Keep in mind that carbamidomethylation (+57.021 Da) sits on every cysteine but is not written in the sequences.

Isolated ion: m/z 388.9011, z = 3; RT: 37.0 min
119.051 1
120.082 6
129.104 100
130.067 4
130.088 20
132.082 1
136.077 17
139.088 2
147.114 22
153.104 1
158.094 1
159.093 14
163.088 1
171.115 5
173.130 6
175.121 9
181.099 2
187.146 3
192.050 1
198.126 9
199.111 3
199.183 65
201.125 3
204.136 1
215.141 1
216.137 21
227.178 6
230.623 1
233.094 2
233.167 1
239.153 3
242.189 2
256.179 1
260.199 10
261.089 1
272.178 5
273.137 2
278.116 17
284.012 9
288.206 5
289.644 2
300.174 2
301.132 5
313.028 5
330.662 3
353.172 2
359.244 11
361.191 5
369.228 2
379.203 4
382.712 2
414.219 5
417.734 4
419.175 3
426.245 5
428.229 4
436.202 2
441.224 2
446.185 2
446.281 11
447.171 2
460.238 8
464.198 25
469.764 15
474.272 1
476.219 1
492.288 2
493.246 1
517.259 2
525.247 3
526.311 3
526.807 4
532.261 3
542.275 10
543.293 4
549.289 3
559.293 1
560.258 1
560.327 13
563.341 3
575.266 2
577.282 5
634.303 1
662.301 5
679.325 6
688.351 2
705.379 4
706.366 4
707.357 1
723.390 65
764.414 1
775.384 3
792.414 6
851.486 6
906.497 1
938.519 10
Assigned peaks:
147.114,y1 +K
260.199,y2 +I
446.281,y3 +W
560.327,y4 +N
723.390,y5 +Y
851.486,y6 +K
426.245,y6++
938.519,y7 +S
469.764,y7++
526.311,y8++ +I
227.178,b2 +LI
129.104,y1-H2O
130.088,y1-NH3
242.189,y2-H2O
543.293,y4-NH3
706.366,y5-NH3
417.734,y6-NH3++
199.183,a2
173.130,int(IS-CO)
198.126,int(SK-H2O)
201.125,int(IS)
216.137,int(SK)
272.178,int(WI-CO)
273.137,int(NW-CO)
278.116,int(YN)
300.174,int(WI)
301.132,int(NW)
361.191,int(SKY-H2O)
379.203,int(SKY)
414.219,int(NWI)
464.198,int(YNW)
492.288,int(ISKY)
493.246,int(SKYN)
577.282,int(YNWI)
136.077,immonium Y
159.093,immonium W
Leading candidate: LISKYNWIK (confidence 99%)
Modifications: none; Molecular formula: C57H89N13O13; Calculated mass: 1163.6703 Da; Mass error: +9.6 ppm; Backbone bonds with an ion: 8 of 8; Organism: Homo sapiens; Stretches of unproven order: none

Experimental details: Sample organism: Homo sapiens. Protease: trypsin. Fragmentation was done with HCD.